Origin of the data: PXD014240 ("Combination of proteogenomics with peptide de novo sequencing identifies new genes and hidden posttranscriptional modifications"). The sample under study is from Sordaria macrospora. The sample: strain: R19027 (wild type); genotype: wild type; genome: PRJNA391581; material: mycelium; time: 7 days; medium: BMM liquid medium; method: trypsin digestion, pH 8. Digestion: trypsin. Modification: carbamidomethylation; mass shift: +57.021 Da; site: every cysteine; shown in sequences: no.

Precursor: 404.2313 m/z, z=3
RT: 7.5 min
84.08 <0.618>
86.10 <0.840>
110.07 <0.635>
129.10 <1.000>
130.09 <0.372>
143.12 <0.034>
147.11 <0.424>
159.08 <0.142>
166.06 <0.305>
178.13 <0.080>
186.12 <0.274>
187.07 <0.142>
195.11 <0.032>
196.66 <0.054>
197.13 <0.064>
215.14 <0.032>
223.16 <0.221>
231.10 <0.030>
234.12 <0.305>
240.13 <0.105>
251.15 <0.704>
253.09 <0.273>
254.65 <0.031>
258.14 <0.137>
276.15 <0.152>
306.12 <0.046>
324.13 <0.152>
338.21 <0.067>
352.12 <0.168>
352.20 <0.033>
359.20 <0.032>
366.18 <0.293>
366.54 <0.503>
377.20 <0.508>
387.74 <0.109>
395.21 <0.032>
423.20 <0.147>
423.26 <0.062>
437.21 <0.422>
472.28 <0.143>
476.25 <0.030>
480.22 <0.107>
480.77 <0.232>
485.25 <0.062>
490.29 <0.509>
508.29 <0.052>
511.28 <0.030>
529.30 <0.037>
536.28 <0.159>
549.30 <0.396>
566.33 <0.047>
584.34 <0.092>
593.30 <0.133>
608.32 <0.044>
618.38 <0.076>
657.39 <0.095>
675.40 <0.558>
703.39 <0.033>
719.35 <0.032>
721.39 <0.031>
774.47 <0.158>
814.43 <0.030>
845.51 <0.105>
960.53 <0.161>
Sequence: LHDAVGKLTEK (prob. 99%)
Modifications: none
Chemical formula: C53H91N15O17
Theoretical neutral mass: 1209.6717 Da
Precursor mass error: +0.3 ppm
Bond coverage: 10 of 10
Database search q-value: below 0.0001
Organism: Sordaria macrospora
Measured neutral mass: 1209.672 Da
Residues whose order the peaks leave open: none
Assignments:
84.08 <0.618> <imm. K-NH3>
86.10 <0.840> <imm. L/I>
110.07 <0.635> <imm. H>
129.10 <1.000> <y1-H2O>
130.09 <0.372> <y1-NH3>
143.12 <0.034> <n/a>
147.11 <0.424> <y1>
159.08 <0.142> <DA-CO internal>
166.06 <0.305> <n/a>
178.13 <0.080> <n/a>
186.12 <0.274> <GK internal>
187.07 <0.142> <DA internal>
195.11 <0.032> <n/a>
196.66 <0.054> <n/a>
197.13 <0.064> <LT-H2O internal>
215.14 <0.032> <LT internal>
223.16 <0.221> <a2>
231.10 <0.030> <TE internal>
234.12 <0.305> <n/a>
240.13 <0.105> <n/a>
251.15 <0.704> <b2>
253.09 <0.273> <HD internal>
254.65 <0.031> <n/a>
258.14 <0.137> <y2-H2O>
276.15 <0.152> <y2>
306.12 <0.046> <n/a>
324.13 <0.152> <HDA internal>
338.21 <0.067> <y6^2>
352.12 <0.168> <n/a>
352.20 <0.033> <b7-H2O^2>
359.20 <0.032> <y3-H2O>
366.18 <0.293> <b3>
366.54 <0.503> <y10^3>
377.20 <0.508> <y3>
387.74 <0.109> <y7^2>
395.21 <0.032> <n/a>
423.20 <0.147> <HDAV internal>
423.26 <0.062> <y8^2>
437.21 <0.422> <b4>
472.28 <0.143> <y4-H2O>
476.25 <0.030> <n/a>
480.22 <0.107> <n/a>
480.77 <0.232> <y9^2>
485.25 <0.062> <n/a>
490.29 <0.509> <y4>
508.29 <0.052> <a5>
511.28 <0.030> <n/a>
529.30 <0.037> <n/a>
536.28 <0.159> <b5>
549.30 <0.396> <y10^2>
566.33 <0.047> <n/a>
584.34 <0.092> <n/a>
593.30 <0.133> <b6>
608.32 <0.044> <n/a>
618.38 <0.076> <y5>
657.39 <0.095> <y6-H2O>
675.40 <0.558> <y6>
703.39 <0.033> <b7-H2O>
719.35 <0.032> <n/a>
721.39 <0.031> <n/a>
774.47 <0.158> <y7>
814.43 <0.030> <n/a>
845.51 <0.105> <y8>
960.53 <0.161> <y9>